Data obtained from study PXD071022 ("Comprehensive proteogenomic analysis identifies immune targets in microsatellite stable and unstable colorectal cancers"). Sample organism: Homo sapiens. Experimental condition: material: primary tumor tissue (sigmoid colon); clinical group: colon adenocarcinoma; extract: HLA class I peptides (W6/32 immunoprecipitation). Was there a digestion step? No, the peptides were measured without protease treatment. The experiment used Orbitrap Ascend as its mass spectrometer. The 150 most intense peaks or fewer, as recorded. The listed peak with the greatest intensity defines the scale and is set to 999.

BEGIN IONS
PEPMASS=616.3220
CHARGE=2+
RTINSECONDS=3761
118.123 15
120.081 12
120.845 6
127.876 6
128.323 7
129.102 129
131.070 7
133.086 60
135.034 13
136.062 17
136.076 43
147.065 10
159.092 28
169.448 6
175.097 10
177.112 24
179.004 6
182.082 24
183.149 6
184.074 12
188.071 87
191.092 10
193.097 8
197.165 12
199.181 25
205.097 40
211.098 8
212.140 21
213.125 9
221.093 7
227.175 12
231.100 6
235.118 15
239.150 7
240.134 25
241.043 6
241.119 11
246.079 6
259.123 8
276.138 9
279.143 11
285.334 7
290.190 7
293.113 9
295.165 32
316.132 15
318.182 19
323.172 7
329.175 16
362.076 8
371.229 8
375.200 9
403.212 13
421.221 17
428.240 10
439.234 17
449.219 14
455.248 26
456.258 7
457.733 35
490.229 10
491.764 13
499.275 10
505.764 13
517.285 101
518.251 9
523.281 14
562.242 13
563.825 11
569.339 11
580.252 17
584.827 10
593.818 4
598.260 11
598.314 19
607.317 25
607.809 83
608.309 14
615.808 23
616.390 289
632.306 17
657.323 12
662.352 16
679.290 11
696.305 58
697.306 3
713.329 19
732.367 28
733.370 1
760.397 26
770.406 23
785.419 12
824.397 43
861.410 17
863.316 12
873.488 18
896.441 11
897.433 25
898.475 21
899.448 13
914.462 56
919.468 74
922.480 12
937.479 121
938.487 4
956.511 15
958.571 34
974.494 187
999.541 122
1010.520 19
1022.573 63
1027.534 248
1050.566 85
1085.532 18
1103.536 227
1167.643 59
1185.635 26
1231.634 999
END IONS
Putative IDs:
1. KELEREELW: 99%
Chemical formula: C55H86N14O18
Precursor error: +4.1 ppm
Intensity explained: 51%
Bond coverage: 7 of 8
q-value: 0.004
Protein match: Serine/threonine-protein phosphatase 2A 56 kDa regulatory subunit alpha isoform (PPP2R5A, Q15172)
Neutral mass: 1230.629 Da
Fragment matches:
  159.092 W immonium
  205.097 y1
  240.134 b2-H2O
  241.119 b2-NH3
  318.182 y2
  371.229 b3
  449.219 b7-NH3^2+
  457.733 b7^2+
  505.764 b8-NH3^2+
  607.317 prec-H2O^2+
  607.809 prec-NH3^2+
  608.309 prec-NH3^2+ M+1
  732.367 y5
  733.370 y5 M+1
  785.419 b6
  861.410 y6
  896.441 b7-H2O
  897.433 b7-NH3
  914.462 b7
  974.494 y7
  999.541 a8
  1010.520 b8-NH3
  1027.534 b8
  1085.532 y8-H2O
  1103.536 y8
  1231.634 prec